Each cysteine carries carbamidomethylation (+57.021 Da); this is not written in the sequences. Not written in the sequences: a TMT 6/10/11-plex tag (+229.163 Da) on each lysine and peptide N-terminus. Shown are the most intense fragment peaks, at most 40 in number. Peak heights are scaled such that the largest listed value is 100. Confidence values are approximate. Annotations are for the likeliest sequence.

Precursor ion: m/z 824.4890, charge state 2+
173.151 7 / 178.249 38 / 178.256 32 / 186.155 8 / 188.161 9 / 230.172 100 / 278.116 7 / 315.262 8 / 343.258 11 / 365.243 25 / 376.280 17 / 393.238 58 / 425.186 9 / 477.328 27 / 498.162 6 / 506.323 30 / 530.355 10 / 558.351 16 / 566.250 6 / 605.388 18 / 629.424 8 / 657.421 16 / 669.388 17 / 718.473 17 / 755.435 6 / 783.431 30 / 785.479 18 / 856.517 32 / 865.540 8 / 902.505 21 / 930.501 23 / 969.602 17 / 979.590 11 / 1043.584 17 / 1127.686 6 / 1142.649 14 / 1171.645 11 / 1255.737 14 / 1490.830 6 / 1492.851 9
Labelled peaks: {"230.172": "cleaved tag", "278.116": "int. YN", "365.243": "a1", "376.280": "y1", "393.238": "b1", "425.186": "int. YNF", "477.328": "y2", "506.323": "b2", "605.388": "y3", "669.388": "b3", "718.473": "y4", "755.435": "a4", "783.431": "b4", "865.540": "y5", "902.505": "a5", "930.501": "b5", "979.590": "y6", "1043.584": "b6", "1142.649": "y7", "1171.645": "b7", "1255.737": "y8"}
First choice: YIYNFLQTK
Certainty: confident
Elemental formula: C74[13C]8H124N14[15N]2O19; Calculated mass: 1646.9438 Da; Error: +11.9 ppm; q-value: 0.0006; Species: Desulfitobacterium hafniense; Peptide ends: one end was not made by the enzyme; Order taken from the database: none

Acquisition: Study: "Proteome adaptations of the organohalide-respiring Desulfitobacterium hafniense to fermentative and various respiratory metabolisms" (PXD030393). Origin (species): Desulfitobacterium hafniense DCB-2. The digesting enzyme was trypsin. MS/MS on Orbitrap Fusion Lumos, fragmentation by HCD.